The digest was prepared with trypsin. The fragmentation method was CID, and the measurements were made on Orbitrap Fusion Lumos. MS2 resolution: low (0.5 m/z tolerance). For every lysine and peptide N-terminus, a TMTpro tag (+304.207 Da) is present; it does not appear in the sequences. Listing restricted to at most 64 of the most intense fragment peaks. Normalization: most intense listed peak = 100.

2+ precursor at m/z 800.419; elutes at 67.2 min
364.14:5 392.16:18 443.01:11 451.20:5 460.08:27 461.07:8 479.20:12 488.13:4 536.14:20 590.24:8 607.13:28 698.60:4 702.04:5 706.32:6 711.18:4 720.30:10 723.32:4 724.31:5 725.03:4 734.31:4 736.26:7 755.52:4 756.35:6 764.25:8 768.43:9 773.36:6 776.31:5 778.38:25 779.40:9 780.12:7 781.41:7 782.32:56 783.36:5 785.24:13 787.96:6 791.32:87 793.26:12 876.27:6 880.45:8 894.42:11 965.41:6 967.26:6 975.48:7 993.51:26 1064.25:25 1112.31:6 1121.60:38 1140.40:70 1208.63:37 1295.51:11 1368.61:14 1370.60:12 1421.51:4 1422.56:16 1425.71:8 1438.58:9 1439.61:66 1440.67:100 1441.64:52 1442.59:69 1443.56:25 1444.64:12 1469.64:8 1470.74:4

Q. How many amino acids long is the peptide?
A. 13 amino acid residues.

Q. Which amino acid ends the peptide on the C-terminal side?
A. Arginine, symbol R.

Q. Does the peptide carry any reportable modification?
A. Negative.

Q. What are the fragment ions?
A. y4 = 460.08; y5 = 607.13; y6 = 706.32; y7 = 793.26; y8 = 880.45; y9 = 967.26; y10 = 1064.25; y11 = 1121.60; y12 = 1208.63; b1 = 392.16; b2 = 479.20; b3 = 536.14; b5 = 720.30; b7 = 894.42; b8 = 993.51; b9 = 1140.40; b12 = 1425.71; y4-NH3 = 443.01; y5-NH3 = 590.24; y7-NH3 = 776.31; b5-H2O = 702.04; b7-H2O = 876.27; b8-H2O = 975.48; a1 = 364.14; a2 = 451.20; a8 = 965.41; parent-H2O 2+ = 791.32

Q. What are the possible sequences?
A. SSGPSSSVFPTSR
Estimated confidence: 99%

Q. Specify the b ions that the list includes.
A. b1, b2, b3, b5, b7, b8, b9 and b12.

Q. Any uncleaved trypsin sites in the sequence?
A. Count: 0.

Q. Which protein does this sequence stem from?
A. KAT8 regulatory NSL complex subunit 3 (KANSL3, Q9P2N6), residues 278 to 290.

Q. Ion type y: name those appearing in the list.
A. y4, y5, y6, y7, y8, y9, y10, y11 and y12.